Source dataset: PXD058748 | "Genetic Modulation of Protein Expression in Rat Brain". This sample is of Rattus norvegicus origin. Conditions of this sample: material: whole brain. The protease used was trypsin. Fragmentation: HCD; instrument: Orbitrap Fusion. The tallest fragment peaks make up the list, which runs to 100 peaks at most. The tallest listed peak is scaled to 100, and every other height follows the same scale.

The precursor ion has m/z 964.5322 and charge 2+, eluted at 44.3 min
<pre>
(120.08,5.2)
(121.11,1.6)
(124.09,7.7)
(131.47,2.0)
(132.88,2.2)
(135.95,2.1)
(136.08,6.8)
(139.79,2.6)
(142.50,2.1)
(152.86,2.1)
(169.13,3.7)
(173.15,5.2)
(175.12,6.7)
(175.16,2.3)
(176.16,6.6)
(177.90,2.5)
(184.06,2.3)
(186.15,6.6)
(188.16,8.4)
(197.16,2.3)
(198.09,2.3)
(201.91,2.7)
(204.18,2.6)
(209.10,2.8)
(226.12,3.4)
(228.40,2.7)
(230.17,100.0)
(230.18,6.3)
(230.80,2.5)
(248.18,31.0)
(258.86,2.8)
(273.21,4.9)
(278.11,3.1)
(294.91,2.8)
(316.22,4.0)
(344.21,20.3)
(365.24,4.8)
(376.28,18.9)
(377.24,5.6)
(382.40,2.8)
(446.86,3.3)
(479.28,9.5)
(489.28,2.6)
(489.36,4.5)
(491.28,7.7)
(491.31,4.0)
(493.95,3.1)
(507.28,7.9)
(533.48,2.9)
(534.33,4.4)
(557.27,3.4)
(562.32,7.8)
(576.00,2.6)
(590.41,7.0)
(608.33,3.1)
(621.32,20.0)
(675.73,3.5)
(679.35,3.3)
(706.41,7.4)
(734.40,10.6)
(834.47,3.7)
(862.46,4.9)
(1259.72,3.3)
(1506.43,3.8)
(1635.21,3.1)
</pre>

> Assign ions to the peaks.
230.17 is tag ion, 344.21 is b1, 621.32 is b3, 376.28 is y1, 734.40 is b4, 479.28 is a2, 507.28 is b2, 706.41 is a4, 590.41 is y3, 136.08 is immonium Y, 862.46 is b5, 489.36 is y2, 316.22 is a1, 834.47 is a5

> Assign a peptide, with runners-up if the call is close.
[TMT6plex]-NYNLQM[Oxidation]SLETLK[TMT6plex] (confidence 99%)

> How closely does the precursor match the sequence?
Since the calculated m/z is 964.5318, the error works out to +0.4 ppm.

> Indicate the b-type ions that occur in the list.
b1, b2, b3, b4 and b5.

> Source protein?
Ryanodine receptor 2 (Ryr2, B0LPN4), residues 923 to 934.

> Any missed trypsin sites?
It has none.